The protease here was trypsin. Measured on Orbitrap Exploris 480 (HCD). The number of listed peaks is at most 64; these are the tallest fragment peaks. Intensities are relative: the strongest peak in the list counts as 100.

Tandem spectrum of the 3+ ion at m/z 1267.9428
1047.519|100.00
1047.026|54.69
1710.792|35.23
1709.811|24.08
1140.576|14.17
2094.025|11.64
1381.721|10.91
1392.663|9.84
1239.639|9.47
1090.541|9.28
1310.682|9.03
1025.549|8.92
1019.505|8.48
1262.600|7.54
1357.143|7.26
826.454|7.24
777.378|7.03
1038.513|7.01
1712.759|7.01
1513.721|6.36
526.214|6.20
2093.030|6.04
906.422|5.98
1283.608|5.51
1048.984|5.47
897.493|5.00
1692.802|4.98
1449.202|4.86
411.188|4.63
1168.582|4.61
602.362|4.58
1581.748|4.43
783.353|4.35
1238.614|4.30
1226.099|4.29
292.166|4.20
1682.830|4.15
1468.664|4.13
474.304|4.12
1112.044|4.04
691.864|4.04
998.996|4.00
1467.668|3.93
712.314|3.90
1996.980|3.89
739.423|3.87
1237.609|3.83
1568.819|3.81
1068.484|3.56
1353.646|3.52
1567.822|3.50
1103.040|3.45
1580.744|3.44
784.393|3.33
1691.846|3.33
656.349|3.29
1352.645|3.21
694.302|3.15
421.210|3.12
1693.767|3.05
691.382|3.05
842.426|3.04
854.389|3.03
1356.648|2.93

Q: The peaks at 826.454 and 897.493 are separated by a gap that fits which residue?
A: That is a gap of 71.039, so it matches alanine (A) (residue mass 71.037).

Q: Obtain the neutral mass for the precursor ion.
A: The value is 3800.807 Da, the product of (m/z − 1.00728) and 3.

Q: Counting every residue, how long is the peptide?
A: The peptide has 34 residues.

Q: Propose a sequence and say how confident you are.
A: YKEENIELAFDDLEPPTDDSVAAVDQASHQSLVR
ID confidence: 99%

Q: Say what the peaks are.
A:
292.166  b2
411.188  int(PPTD)
421.210  b3
474.304  y4
526.214  int(PPTDD)
602.362  y5
739.423  y6
777.378  b6
826.454  y7
897.493  y8
906.422  b7
1019.505  b8
1025.549  y9
1038.513  y20-NH3²⁺
1047.026  y20²⁺
1047.519  y20²⁺ isotope
1090.541  b9
1140.576  y10
1237.609  b10
1238.614  b10 isotope
1239.639  y11
1310.682  y12
1352.645  b11
1353.646  b11 isotope
1356.648  y25²⁺
1357.143  y25²⁺ isotope
1381.721  y13
1467.668  b12
1468.664  b12 isotope
1567.822  y15
1568.819  y15 isotope
1580.744  b13
1581.748  b13 isotope
2093.030  y20
2094.025  y20 isotope

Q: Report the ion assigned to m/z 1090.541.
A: The ion b9 accounts for m/z 1090.541: the first 9 residues (YKEENIELA), charge 1+.